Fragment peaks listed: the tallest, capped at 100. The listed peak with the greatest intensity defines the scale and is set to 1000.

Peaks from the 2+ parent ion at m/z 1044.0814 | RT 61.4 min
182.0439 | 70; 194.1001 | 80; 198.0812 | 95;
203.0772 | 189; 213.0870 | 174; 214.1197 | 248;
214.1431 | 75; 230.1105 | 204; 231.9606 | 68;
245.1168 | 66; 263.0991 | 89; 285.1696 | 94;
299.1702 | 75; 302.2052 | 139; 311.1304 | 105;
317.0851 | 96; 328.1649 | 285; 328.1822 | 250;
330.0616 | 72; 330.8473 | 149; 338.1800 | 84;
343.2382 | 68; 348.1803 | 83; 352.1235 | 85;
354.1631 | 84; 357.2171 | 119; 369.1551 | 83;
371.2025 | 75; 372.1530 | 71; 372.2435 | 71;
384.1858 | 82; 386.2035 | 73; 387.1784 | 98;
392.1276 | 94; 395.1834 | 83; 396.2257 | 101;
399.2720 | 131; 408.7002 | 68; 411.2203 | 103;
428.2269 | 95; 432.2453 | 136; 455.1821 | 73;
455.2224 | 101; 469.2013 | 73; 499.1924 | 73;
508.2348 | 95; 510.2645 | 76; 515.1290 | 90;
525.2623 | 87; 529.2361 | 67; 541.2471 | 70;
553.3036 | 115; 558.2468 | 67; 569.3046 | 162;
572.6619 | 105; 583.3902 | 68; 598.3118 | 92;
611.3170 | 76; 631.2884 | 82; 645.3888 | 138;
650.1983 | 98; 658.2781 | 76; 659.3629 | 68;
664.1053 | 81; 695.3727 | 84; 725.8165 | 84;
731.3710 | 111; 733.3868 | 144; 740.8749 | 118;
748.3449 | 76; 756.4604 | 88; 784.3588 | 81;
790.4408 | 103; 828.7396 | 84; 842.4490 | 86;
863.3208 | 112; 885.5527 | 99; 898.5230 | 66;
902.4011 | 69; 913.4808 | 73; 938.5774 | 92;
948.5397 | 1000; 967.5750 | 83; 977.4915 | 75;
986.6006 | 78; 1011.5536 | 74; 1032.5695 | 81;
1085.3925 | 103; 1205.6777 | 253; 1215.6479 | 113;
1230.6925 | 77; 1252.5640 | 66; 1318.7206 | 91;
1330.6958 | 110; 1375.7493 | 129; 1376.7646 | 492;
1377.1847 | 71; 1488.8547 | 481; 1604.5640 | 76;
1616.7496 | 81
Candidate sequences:
- VNNASLIGLGYTQSLRPGVK | fairly high
Mods: none
Precursor error: -2.5 ppm
Explained intensity: 16%
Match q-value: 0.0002
Source protein: Non-selective voltage-gated ion channel VDAC3 (Vdac3, Q9R1Z0)
Residues: 237-256
Taxon: Rattus norvegicus
Measured neutral mass: 2086.148 Da
Order not shown by the fragments: V1-N2, A4-L6, G8-L9, G10-Q13, S14-K20
Labelled peaks:
b2	214.1197
b3-NH3	311.1304
b3	328.1649
b5-NH3	469.2013
b7-NH3	695.3727
y7	756.4604
y9-H2O	967.5750
y11	1205.6777
y13	1375.7493
y14	1488.8547

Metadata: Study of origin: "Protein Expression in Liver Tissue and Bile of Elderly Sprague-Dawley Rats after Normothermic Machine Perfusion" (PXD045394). This one is from Rattus norvegicus. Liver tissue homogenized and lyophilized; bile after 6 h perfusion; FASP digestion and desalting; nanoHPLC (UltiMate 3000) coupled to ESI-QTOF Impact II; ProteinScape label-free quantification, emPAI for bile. The sample: strain: Sprague-Dawley; material: liver tissue. Digestion of the proteins employed trypsin. Acquired on impact II.